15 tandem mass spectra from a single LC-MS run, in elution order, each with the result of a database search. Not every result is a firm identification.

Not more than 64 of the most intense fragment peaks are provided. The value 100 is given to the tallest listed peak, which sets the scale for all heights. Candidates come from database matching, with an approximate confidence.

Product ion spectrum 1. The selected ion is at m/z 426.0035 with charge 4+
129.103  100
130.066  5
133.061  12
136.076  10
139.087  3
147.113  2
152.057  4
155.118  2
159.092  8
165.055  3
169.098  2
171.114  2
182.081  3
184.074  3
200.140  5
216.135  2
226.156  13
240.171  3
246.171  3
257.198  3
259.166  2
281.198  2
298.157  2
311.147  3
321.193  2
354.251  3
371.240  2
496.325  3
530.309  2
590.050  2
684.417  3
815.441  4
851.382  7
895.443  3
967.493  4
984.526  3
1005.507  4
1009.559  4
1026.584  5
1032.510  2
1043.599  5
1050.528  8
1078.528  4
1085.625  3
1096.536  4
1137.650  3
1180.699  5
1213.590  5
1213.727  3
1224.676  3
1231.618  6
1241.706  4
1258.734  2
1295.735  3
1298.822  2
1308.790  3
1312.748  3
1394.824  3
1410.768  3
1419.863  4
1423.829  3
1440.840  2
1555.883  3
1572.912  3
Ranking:
1) KKWSKGKVRDKLNN 95%
Explained intensity: 45%; Cleavages seen: 7 of 13; Source protein: Small ribosomal subunit protein eS25 (RPS25, P62851); Protein positions: 33-46; Stretches of unproven order: G6-D10, K11-N13
Fragment matches: {"b2++": 129.103, "y1+": 133.061, "Imm-W": 159.092, "y9+": 1043.599, "y11-NH3+": 1241.706, "y13-NH3+": 1555.883, "b2-NH3+": 240.171, "b10+": 1213.727, "b2+": 257.198, "y13+": 1572.912, "y11+": 1258.734, "internal SK": 216.135, "b5-NH3++": 321.193, "b4+": 530.309}

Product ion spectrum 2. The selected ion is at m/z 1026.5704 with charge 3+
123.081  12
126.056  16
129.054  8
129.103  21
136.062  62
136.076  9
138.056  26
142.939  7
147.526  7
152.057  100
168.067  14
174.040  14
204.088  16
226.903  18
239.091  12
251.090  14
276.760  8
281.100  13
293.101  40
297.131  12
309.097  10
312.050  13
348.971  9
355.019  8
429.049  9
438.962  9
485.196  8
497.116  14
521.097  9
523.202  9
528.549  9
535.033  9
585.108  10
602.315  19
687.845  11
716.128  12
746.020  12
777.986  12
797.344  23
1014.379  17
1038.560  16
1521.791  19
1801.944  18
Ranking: no reliable match

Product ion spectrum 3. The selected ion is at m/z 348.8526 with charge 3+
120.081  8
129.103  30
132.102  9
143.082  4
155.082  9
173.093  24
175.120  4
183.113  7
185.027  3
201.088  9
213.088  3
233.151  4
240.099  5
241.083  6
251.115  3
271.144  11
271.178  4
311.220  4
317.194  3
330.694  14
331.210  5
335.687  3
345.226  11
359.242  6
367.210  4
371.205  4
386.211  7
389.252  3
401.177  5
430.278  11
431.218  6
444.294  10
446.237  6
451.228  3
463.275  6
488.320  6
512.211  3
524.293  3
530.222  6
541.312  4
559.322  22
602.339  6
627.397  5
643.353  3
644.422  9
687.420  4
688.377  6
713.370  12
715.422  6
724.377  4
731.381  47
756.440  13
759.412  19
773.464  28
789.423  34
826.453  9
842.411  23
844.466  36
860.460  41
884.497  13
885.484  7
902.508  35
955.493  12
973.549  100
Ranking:
1) AEERDVGRL 98%
Explained intensity: 22%; Cleavages seen: 6 of 8; Source protein: Deoxyhypusine hydroxylase (DOHH, Q9BU89); Protein positions: 153-161; Stretches of unproven order: A1-E2, G7-R8
Fragment matches: {"y7+": 844.466, "a2+": 173.093, "y5+": 559.322, "y8-H2O+": 955.493, "y3+": 345.226, "y4+": 444.294, "b2+": 201.088, "y7-H2O+": 826.453, "y1+": 132.102, "y6+": 715.422, "internal EERD": 530.222, "internal ERD": 401.177, "y5-H2O+": 541.312, "internal RDV": 371.205, "y2-NH3+": 271.178}

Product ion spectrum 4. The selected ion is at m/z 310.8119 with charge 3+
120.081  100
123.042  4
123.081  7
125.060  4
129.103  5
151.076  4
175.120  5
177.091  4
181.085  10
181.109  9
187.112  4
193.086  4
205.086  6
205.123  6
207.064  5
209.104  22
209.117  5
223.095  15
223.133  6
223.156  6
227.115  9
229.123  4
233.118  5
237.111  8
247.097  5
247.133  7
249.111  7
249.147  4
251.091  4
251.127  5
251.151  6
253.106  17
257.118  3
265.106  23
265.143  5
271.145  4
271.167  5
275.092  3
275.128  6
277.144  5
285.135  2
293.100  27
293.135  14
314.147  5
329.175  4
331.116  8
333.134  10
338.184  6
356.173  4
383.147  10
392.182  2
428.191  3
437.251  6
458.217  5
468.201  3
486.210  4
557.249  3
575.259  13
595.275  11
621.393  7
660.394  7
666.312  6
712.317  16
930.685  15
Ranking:
1) FAHFNSHA 99%
Explained intensity: 33%; Cleavages seen: 6 of 7; Source protein: Arf-GAP domain and FG repeat-containing protein 1 (AGFG1, P52594); Protein positions: 224-231; Stretches of unproven order: H7-A8
Fragment matches: {"Imm-F": 120.081, "y2-H2O+": 209.104, "y6+": 712.317, "y5+": 575.259, "y2+": 227.115, "y3+": 314.147, "internal HFNS": 486.210, "b3+": 356.173, "y4+": 428.191, "y5-H2O+": 557.249, "y7++": 392.182}

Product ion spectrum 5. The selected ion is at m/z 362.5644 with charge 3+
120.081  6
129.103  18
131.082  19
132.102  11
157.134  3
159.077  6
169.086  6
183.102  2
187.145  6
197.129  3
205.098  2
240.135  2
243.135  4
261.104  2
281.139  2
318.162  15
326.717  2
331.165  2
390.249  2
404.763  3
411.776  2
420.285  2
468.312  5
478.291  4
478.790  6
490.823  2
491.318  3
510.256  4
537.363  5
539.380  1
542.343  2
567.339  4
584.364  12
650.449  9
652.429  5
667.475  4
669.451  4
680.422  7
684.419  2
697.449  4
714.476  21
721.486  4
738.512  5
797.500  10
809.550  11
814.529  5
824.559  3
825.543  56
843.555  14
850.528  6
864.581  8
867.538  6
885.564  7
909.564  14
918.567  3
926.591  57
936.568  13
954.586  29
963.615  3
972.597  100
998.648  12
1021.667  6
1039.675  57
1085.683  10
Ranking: no reliable match

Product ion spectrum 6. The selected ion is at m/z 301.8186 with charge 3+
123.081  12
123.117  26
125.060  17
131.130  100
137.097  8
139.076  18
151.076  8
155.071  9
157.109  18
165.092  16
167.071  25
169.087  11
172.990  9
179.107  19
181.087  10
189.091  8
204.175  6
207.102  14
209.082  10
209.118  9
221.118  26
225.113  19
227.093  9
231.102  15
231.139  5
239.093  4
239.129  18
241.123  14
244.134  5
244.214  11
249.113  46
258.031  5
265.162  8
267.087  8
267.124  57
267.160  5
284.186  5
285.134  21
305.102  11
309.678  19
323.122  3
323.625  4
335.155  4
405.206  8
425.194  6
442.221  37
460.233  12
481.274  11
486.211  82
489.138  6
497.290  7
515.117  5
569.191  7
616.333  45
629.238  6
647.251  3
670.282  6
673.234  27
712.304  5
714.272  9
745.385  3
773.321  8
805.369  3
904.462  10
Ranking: unknown

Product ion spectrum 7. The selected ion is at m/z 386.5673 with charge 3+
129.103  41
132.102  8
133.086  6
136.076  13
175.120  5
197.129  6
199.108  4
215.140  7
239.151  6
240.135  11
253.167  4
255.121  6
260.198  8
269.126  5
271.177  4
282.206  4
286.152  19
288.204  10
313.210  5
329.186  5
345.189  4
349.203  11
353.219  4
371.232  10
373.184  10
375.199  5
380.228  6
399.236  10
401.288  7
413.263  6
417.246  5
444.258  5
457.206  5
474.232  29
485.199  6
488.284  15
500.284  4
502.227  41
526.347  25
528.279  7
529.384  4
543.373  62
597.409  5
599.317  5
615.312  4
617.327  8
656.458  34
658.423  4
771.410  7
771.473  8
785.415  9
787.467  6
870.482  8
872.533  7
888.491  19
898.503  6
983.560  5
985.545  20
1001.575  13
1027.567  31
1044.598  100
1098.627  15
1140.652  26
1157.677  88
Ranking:
1) KEIEEKLRL 85%
Explained intensity: 9%; Cleavages seen: 6 of 8; Stretches of unproven order: K1-I3
Fragment matches: {"b2-H2O+": 240.135, "y2+": 288.204, "b3+": 371.232, "y1+": 132.102, "b7+": 870.482, "y3+": 401.288, "y6+": 787.467, "y2-NH3+": 271.177, "b3-H2O+": 353.219, "y5+": 658.423, "y4+": 529.384}
Likely co-fragmented peptide: RESEIRVRL [z=3] - b2+ 286.152, b3+ 373.184, b4+ 502.227, y4+ 543.373, b5+ 615.312, y5+ 656.458, b6+ 771.410, y7+ 872.533, y8+ 1001.575

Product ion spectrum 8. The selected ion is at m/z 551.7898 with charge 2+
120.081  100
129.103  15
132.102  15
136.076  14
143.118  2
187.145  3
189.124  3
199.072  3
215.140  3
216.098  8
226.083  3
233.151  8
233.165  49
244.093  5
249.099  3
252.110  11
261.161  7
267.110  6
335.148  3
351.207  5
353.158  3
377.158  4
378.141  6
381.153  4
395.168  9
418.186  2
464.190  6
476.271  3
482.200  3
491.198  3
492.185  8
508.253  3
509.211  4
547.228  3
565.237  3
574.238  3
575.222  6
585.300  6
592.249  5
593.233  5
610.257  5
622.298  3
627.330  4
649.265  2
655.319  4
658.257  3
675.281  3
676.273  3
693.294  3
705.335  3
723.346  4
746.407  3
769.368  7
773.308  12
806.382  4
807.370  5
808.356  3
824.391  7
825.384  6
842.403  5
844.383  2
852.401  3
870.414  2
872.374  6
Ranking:
1) NEINGVSEKL 35%
Fragment matches: {"y1+": 132.102, "a2+": 216.098, "b8-H2O+": 825.384, "b2+": 244.093, "y4+": 476.271, "y7+": 746.407, "b2-H2O+": 226.083}
Likely co-fragmented peptide: FLQEHNTTL [z=2] - y2+ 233.151, b2+ 261.161, y5+ 585.300, b5+ 655.319, b6+ 769.368, y7+ 842.403, b7+ 870.414

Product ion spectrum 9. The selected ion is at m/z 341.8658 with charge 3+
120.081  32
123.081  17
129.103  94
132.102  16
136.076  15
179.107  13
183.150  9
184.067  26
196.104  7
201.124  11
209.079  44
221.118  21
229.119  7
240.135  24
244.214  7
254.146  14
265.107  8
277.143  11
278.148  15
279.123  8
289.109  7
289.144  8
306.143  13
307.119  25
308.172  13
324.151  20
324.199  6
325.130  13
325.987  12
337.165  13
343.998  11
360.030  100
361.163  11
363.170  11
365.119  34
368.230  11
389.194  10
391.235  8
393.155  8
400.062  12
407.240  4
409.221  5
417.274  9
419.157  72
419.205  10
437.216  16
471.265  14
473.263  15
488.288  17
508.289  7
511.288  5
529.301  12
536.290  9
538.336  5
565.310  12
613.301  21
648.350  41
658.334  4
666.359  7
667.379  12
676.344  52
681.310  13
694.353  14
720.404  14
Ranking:
1) VEKEGIHVL 90%
Explained intensity: 6%; Cleavages seen: 5 of 8; Stretches of unproven order: V1-E2, G5-I6, H7-V8
Fragment matches: {"y1+": 132.102, "y6+": 667.379, "a2+": 201.124, "y3+": 368.230, "b2+": 229.119, "y5+": 538.336}

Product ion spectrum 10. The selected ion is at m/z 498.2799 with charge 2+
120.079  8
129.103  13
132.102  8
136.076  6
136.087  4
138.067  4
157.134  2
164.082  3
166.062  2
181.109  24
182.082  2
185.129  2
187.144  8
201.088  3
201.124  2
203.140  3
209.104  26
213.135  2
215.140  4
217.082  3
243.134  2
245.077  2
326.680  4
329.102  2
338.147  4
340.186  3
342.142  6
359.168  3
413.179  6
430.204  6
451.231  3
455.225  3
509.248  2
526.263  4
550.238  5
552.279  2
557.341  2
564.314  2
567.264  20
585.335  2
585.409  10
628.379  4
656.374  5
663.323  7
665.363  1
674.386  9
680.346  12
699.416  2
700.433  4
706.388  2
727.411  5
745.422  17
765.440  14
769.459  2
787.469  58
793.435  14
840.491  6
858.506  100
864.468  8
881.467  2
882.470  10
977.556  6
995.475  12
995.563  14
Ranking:
1) HEALLQTAL 85%
Explained intensity: 25%; Cleavages seen: 6 of 8; Source protein: DNA polymerase lambda (POLL, Q9UGP5); Protein positions: 158-166; Stretches of unproven order: E2-A3, Q6-T7
Fragment matches: {"y8+": 858.506, "y1+": 132.102, "b8+": 864.468, "y8-H2O+": 840.491, "b3+": 338.147, "y2+": 203.140, "b4+": 451.231, "y2-H2O+": 185.129, "b5+": 564.314}
Likely co-fragmented peptide: HASDRIIAL [z=2] - b2+ 209.104, b5+ 567.264, y5+ 585.409, b6+ 680.346, y6+ 700.433, y7+ 787.469, b7+ 793.435

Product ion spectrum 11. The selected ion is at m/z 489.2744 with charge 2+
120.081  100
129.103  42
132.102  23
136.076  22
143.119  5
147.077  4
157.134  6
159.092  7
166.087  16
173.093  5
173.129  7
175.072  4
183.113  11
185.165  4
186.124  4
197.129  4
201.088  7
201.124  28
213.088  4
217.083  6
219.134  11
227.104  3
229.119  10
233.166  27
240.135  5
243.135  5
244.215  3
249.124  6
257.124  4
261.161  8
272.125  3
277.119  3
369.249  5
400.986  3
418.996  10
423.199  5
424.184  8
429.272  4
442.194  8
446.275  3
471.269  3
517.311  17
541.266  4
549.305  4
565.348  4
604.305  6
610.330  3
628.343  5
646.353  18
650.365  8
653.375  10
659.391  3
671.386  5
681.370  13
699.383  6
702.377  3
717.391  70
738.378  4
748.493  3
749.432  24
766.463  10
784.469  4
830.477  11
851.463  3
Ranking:
1) FLAEAARSL 99%
Explained intensity: 50%; Cleavages seen: 7 of 8; Source protein: E3 ubiquitin-protein ligase HECTD3 (HECTD3, Q5T447); Protein positions: 22-30; Stretches of unproven order: A6-R7
Fragment matches: {"Imm-F": 120.081, "y7+": 717.391, "y2-H2O+": 201.124, "a2+": 233.166, "y1+": 132.102, "y6+": 646.353, "y5+": 517.311, "y8+": 830.477, "y2+": 219.134, "b2+": 261.161, "internal AE": 201.088, "y7-H2O+": 699.383, "y6-H2O+": 628.343, "internal AE-CO": 173.093, "internal AEA": 272.125, "y4+": 446.275}

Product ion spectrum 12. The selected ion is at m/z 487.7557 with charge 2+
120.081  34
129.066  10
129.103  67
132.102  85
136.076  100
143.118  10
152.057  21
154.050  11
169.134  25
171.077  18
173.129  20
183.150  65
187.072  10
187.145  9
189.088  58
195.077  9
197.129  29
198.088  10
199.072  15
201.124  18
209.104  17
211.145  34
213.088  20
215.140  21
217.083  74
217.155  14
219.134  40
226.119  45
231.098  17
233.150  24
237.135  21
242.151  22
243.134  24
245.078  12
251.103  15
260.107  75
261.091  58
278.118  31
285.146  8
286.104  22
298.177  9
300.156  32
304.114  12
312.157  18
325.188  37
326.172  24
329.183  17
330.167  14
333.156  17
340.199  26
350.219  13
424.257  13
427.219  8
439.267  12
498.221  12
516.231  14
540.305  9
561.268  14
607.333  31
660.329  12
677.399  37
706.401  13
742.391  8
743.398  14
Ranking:
1) SESLPVETL 55%
Fragment matches: {"y1+": 132.102, "b2+": 217.083, "a2+": 189.088, "y2+": 233.150, "b3-H2O+": 286.104, "y2-H2O+": 215.140, "b2-H2O+": 199.072, "b3+": 304.114, "y5-H2O+": 540.305}

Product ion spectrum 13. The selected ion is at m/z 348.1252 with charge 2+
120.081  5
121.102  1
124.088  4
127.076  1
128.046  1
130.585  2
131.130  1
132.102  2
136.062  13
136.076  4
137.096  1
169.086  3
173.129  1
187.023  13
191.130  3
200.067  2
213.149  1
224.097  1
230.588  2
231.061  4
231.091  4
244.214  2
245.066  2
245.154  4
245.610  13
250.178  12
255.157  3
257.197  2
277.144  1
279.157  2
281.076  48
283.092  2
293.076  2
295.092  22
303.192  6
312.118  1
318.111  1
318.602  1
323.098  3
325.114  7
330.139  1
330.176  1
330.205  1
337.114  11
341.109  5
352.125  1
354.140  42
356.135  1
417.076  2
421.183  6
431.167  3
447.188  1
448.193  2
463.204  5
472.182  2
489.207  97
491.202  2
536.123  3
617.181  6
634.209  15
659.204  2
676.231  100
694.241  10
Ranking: no reliable match

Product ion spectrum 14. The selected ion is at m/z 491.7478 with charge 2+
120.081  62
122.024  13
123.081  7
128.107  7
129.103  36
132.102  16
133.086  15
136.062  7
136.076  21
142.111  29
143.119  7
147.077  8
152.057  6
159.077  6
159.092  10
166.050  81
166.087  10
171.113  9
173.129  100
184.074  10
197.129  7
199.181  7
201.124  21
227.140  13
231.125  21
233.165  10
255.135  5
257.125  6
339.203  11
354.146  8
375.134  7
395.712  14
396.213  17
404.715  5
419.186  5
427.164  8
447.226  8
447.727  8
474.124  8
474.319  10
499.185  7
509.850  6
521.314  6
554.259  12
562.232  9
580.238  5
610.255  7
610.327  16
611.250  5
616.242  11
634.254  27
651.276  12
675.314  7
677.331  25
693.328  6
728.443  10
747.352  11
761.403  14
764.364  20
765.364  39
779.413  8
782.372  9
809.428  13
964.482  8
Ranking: no confident match

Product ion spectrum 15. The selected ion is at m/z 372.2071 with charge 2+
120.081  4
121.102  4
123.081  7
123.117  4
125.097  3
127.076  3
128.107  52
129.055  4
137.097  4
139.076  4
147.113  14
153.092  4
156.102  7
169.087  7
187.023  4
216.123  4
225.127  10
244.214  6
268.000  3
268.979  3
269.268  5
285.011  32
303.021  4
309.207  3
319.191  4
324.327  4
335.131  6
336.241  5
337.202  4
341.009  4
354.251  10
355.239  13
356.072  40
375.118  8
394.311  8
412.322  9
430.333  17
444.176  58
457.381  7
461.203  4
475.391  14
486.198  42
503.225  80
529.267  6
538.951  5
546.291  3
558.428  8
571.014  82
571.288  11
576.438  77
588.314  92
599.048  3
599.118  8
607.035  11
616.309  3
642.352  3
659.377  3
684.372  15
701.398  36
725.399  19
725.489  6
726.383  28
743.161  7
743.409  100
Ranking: unknown

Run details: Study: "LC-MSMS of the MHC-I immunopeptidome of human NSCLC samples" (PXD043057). In terms of species, the sample is from Homo sapiens. Sample details: material: lung tumor tissue; clinical group: non-small cell lung carcinoma; extract: MHC class I immunoprecipitation (W6/32), eluted peptides. Protease digestion: not performed. Spectra from orbitrap.